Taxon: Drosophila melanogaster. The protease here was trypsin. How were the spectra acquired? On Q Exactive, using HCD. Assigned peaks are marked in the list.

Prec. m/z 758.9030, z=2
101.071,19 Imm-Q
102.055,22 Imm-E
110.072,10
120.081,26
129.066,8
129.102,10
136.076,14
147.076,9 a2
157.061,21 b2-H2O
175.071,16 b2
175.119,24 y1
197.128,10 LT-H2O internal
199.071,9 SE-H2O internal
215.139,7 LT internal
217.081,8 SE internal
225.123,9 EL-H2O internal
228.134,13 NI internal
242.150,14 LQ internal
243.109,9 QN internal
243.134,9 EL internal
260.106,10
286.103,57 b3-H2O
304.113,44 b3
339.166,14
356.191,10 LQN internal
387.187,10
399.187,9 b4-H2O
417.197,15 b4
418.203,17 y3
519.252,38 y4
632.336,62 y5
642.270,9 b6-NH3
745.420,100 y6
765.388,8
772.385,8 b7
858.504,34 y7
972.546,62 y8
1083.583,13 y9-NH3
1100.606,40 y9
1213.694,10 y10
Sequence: SSELQNIILTNER (prob. 0.99)
Error: +1.4 ppm
Cleavages seen: 10 of 12
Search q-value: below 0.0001
Measured neutral mass: 1515.791 Da
Order taken from the database: N11-E12